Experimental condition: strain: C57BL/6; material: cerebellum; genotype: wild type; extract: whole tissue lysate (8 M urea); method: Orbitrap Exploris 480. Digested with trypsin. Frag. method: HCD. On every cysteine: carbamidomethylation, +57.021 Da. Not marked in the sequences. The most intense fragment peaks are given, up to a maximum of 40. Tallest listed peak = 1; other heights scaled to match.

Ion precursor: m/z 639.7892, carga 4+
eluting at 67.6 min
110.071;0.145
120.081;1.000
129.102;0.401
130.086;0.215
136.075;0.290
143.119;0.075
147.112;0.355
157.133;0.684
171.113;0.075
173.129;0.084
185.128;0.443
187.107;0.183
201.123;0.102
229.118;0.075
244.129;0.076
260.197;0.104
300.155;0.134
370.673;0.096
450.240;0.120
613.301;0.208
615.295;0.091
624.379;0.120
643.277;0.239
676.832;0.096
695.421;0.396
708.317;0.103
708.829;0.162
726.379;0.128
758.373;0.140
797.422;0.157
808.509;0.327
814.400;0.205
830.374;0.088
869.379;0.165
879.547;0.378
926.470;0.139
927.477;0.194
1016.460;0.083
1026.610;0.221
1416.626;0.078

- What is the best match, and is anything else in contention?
  GSVHDFPEFDANQDAEALYTAMK [99%]

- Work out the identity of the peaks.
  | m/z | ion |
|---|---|
| 120.081 | imm. F |
| 129.102 | y1-H2O |
| 147.112 | y1 |
| 136.075 | imm. Y |
| 643.277 | b6 |
| 130.086 | y1-NH3 |
| 613.301 | y5 |
| 187.107 | internal-SV |
| 869.379 | b8 |
| 797.422 | y7 |
| 110.071 | imm. H |
| 926.470 | y8 |
| 726.379 | y6 |
| 450.240 | y4 |
| 370.673 | b7^2+ |
| 1016.460 | b9 |
| 244.129 | b3 |
Probably co-isolated: LADVDKDGLLDDEEFALANHLIK/4 at m/z 639.33, with b2 185.128, y2 260.197, b3 300.155, y5 624.379, y6 695.421, y7 808.509, y8 879.547, b9 927.477, y9 1026.610